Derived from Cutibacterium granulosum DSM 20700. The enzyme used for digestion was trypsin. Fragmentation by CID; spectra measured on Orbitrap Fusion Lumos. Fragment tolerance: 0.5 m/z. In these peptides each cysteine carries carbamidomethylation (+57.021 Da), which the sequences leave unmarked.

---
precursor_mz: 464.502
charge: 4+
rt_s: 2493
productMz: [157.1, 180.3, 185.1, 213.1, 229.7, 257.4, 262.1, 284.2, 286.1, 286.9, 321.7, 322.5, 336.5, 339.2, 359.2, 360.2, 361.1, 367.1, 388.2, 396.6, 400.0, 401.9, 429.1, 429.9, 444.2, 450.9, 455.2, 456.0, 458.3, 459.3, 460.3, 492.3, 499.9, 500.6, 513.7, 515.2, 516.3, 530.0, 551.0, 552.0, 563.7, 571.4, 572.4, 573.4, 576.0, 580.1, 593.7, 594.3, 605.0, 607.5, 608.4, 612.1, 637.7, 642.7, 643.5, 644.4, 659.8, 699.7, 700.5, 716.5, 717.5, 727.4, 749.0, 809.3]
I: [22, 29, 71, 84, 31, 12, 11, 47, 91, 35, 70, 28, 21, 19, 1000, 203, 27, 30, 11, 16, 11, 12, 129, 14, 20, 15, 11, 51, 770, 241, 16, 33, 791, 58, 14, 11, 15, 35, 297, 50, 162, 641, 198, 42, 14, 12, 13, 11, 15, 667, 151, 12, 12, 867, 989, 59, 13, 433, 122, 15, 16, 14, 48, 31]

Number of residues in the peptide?
17 residues in total.

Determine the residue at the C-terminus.
Arginine, R.

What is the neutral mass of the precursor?
1853.979 Da, where the mass equals 4 times (m/z − 1.00728).

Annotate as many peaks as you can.
359.2 -> y3+ | 642.7 -> b12++ | 499.9 -> b14+++ | 458.3 -> y4+ | 607.5 -> b11++ | 571.4 -> y5+ | 699.7 -> b13++ | 551.0 -> b10++ | 459.3 -> y4+ isotope | 360.2 -> y3+ isotope | 572.4 -> y5+ isotope | 429.1 -> b12+++ | 286.1 -> y5++ | 321.7 -> y6++ | 749.0 -> b14++ | 229.7 -> y4++ | 180.3 -> y3++ | 157.1 -> y1-H2O+

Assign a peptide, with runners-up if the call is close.
RATHAYGLDDIAIVPSR, 0.99

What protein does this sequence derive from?
Inosine 5-monophosphate dehydrogenase (H641_06233, U1F9W0), residues 9 to 25; it is shared, with other genes numbering 1.

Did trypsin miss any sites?
Yes; the enzyme missed 1, after R1.